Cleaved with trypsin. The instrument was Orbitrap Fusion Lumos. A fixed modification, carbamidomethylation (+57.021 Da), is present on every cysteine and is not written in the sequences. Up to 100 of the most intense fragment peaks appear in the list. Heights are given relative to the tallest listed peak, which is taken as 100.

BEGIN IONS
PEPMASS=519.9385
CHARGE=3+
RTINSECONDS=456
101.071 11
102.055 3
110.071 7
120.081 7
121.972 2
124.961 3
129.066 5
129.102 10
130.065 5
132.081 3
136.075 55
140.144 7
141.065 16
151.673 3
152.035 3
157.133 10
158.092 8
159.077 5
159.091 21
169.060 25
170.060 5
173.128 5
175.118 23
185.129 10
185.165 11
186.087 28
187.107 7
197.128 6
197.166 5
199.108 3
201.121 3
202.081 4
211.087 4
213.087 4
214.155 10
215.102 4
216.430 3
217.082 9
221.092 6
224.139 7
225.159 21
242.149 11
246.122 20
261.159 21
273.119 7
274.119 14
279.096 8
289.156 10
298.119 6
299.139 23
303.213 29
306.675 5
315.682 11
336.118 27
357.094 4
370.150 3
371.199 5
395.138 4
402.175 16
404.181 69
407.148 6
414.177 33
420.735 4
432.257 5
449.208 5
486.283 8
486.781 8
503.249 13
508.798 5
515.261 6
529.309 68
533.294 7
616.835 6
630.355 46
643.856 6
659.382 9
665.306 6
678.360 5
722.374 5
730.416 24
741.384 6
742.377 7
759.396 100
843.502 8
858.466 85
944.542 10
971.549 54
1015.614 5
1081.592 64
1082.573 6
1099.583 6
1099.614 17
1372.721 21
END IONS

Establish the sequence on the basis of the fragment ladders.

The neutral mass is 1556.794 Da for the 3+ precursor at m/z 519.9385.

y series, read from the C-terminus, starting from water plus a proton (19.018):
y1 175.118: +156.100 = R
y2 303.213: +128.095 = K
y3 432.257: +129.044 = E
y4 529.309: +97.052 = P
y5 630.355: +101.046 = T
y6 759.396: +129.041 = E
y7 858.466: +99.070 = V
y8 971.549: +113.083 = L/I
y9 1099.614: +128.065 = Q
y11 1372.721: +273.107 = maybe C(+57.02) + L/I, or S + W; order not shown
Going from the last y ion to the whole peptide (MH+): 185.08 = maybe A + N, or G + Q; order not shown

b ions, from the N-terminus, starting at a proton (1.007):
b2 186.087: +185.080 = maybe A + N, or G + Q; order not shown
b3 273.119: +87.032 = S

From b 273.119, y 1099.614 and the neutral mass: 186.08 = W

Combined: [185.080 Da]SWQLVETPEKR. These steps give only the mass of each gap. Mass does not tell L from I, so L stands for either.

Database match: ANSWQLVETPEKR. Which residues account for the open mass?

185.080: AN, 185.080 by calculation
Calculated mass 1556.795 Da; observed 1556.794 Da.

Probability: 99%
Labelled peaks: {"y1 +R": 175.12, "y2 +K": 303.21, "y3 +E": 432.26, "y4 +P": 529.31, "y5 +T": 630.36, "y5²⁺": 315.68, "y6 +E": 759.40, "y7 +V": 858.47, "y8 +L": 971.55, "y8²⁺": 486.28, "y9 +Q": 1099.61, "y11 +SW": 1372.72, "b2 +AN": 186.09, "b3 +S": 273.12, "y5-H2O²⁺": 306.68, "y6-H2O": 741.38, "y6-NH3": 742.38, "y6-H2O²⁺": 371.20, "y7-H2O²⁺": 420.74, "y9-H2O": 1081.59, "y9-NH3": 1082.57, "b2-NH3": 169.06, "a2": 158.09, "internal TP": 199.11, "internal NS": 202.08, "internal QL-CO": 214.16, "internal QL": 242.15, "internal SW-CO": 246.12, "internal SW": 274.12, "internal SWQ": 402.18, "internal SWQL": 515.26, "Q immonium": 101.07, "E immonium": 102.06, "W immonium": 159.09, "y8²⁺ 13C": 486.78}